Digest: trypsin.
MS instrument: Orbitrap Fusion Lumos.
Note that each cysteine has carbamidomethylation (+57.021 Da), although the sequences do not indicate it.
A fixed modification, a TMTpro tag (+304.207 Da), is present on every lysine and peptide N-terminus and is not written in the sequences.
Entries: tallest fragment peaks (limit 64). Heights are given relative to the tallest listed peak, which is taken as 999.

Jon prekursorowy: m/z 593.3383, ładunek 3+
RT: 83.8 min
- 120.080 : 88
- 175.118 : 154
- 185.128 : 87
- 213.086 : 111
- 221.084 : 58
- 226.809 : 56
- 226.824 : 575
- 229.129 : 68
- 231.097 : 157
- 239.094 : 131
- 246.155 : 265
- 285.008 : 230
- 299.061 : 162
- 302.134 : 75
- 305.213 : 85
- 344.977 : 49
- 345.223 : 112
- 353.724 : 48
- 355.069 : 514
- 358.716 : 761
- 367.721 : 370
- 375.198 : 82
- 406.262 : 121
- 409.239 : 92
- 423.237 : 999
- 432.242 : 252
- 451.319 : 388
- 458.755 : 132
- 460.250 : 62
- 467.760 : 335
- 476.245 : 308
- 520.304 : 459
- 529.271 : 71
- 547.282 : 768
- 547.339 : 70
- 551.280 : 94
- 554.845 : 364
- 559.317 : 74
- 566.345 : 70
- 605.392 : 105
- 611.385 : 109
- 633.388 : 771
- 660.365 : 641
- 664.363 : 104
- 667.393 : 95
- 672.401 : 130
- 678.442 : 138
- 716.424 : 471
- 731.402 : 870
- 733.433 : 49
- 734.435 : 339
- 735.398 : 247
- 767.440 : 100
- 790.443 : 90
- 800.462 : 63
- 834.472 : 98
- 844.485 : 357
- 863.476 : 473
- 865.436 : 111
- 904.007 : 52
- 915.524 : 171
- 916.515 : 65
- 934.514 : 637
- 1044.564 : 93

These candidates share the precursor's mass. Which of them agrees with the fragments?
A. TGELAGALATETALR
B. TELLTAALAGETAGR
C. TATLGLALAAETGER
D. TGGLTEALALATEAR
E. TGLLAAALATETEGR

Choose D, TGGLTEALALATEAR. For the b and y ions, the match counts are 2 for A, 3 for B, 2 for C, 16 for D and 2 for E.

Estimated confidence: 0.99
Explained peaks: 175.118 -> y(1)+; 185.128 -> int AL; 213.086 -> int TE-H2O; 229.129 -> y(2)-NH3+; 231.097 -> int TE; 246.155 -> y(2)+; 302.134 -> int TEA; 305.213 -> cleaved tag; 375.198 -> y(3)+; 406.262 -> b(1)+; 476.245 -> y(4)+; 520.304 -> b(3)+; 529.271 -> y(5)-H2O+; 547.282 -> y(5)+; 605.392 -> a(4)+; 633.388 -> b(4)+; 660.365 -> y(6)+; 716.424 -> b(5)-H2O+; 731.402 -> y(7)+; 734.435 -> b(5)+; 844.485 -> y(8)+; 863.476 -> b(6)+; 915.524 -> y(9)+; 934.514 -> b(7)+; 1044.564 -> y(10)+